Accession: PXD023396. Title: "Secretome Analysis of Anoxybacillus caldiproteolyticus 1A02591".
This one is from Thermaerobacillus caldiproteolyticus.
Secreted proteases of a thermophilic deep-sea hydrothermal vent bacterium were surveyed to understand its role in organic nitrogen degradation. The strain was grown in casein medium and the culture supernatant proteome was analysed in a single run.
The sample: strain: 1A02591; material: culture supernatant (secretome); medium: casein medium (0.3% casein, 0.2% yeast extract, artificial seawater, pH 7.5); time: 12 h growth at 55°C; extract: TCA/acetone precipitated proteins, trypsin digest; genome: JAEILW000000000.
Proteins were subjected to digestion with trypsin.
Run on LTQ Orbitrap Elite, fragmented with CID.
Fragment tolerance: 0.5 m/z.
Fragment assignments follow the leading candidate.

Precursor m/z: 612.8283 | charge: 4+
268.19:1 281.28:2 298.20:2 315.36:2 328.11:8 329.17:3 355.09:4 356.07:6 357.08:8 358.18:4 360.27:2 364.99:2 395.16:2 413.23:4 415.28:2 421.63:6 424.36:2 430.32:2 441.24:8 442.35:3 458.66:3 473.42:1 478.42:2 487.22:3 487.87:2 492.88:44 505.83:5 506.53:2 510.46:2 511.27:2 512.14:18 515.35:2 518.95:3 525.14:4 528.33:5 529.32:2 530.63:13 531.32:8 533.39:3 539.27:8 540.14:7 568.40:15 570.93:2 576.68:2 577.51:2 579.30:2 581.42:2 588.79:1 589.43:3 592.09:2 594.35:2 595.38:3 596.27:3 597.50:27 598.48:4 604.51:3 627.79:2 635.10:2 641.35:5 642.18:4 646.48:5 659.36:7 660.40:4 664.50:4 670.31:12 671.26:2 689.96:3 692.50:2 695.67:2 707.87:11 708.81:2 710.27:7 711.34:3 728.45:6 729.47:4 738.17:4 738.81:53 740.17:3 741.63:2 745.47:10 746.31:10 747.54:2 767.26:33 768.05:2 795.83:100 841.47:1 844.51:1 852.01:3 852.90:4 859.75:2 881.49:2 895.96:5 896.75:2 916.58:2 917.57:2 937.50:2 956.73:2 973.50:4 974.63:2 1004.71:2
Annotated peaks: [(646.48, "y11^2+"), (689.96, "y12^2+"), (738.81, "y13^2+"), (492.88, "y13^3+"), (767.26, "y14^2+"), (795.83, "y15^2+"), (530.63, "y15^3+"), (852.01, "y16^2+"), (568.40, "y16^3+"), (597.50, "y17^3+"), (670.31, "y19^3+"), (707.87, "y20^3+"), (745.47, "y21^3+"), (328.11, "b3"), (441.24, "b4"), (528.33, "b5"), (659.36, "b6"), (746.31, "b7"), (973.50, "b10"), (442.35, "b4 isotope"), (974.63, "b10 isotope")]
Top candidate: VDIISMSLGGPSDVPELHQAVKR
Certainty: 0.99
Precursor error: -0.1 ppm | Explained intensity: 60% | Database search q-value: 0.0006 | Protein: Major intracellular serine protease (HNR31_003402, A0A7V9Z9R1) | Neutral mass: 2447.284 Da